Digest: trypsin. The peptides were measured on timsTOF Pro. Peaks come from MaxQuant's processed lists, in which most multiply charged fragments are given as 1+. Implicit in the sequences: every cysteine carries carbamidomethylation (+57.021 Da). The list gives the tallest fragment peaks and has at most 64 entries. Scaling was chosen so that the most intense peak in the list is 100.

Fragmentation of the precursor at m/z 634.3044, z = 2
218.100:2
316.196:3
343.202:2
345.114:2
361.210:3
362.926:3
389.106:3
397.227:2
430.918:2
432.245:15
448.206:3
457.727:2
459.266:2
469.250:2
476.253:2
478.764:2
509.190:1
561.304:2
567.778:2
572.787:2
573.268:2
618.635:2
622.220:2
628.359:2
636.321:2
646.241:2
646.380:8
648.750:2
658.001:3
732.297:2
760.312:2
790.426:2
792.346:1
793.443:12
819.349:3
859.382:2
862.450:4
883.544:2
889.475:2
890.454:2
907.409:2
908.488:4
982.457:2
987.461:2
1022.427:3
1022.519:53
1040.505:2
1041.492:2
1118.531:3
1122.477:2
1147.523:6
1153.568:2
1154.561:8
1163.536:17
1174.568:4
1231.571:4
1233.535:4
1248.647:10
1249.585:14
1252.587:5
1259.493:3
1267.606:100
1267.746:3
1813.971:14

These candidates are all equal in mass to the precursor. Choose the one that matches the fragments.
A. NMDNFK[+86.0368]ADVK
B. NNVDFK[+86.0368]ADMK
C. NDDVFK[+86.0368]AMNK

It's A: NMDNFK[+86.0368]ADVK.

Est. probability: 90%
Assignments:
* 343.202 = y3-H2O
* 361.210 = y3
* 397.227 = y6^2+
* 432.245 = y4
* 476.253 = internal NFK[+86.0368]
* 622.220 = b5
* 628.359 = y5-H2O
* 646.380 = y5
* 793.443 = y6
* 819.349 = b6-NH3
* 889.475 = y7-H2O
* 890.454 = y7-NH3
* 907.409 = b7
* 1022.427 = b8
* 1022.519 = y8
* 1153.568 = y9
* 1267.606 = precursor